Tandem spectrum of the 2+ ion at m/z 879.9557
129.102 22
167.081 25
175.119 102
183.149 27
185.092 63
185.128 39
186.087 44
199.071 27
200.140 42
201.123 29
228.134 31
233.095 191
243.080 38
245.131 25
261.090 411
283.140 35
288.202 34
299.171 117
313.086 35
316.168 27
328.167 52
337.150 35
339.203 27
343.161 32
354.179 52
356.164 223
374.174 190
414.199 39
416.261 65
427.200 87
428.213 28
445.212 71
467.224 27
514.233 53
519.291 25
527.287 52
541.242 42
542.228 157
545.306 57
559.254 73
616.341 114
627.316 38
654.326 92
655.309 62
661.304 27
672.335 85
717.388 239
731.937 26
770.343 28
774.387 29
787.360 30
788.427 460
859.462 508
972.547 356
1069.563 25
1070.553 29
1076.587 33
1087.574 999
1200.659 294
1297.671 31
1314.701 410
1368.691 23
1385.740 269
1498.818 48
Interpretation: EMLANIDLAATAEQLR
Estimated confidence: confident
Formula: C74H127N21O26S | Calculated mass: 1757.8982 Da | Intensity explained: 89% | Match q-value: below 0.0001 | Taxon: Paracoccus denitrificans | Precursor neutral mass: 1757.897 Da
Identified fragments: 175.12: y1 | 185.13: internal LA | 186.09: internal AN | 200.14: internal NI-CO | 228.13: internal NI | 233.10: a2 | 243.08: b2-H2O | 245.13: internal ML | 261.09: b2 | 288.20: y2 | 299.17: internal LAN | 316.17: internal MLA | 343.16: internal NID | 356.16: b3-H2O | 374.17: b3 | 414.20: internal ANID | 416.26: y3 | 427.20: b4-H2O | 445.21: b4 | 541.24: b5-H2O | 542.23: b5-NH3 | 545.31: y4 | 559.25: b5 | 616.34: y5 | 654.33: b6-H2O | 655.31: b6-NH3 | 672.34: b6 | 717.39: y6 | 770.34: b7-NH3 | 787.36: b7 | 788.43: y7 | 859.46: y8 | 972.55: y9 | 1069.56: y10-H2O | 1070.55: y10-NH3 | 1087.57: y10 | 1200.66: y11 | 1297.67: y12-NH3 | 1314.70: y12 | 1385.74: y13 | 1498.82: y14

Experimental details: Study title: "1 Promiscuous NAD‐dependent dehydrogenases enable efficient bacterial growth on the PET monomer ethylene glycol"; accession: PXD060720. The sample originates from Paracoccus denitrificans SD1. Sample details: material: cells. Enzyme used for proteolysis: trypsin. The peptide ions were fragmented by HCD; the mass spectrometer was Orbitrap Exploris 480.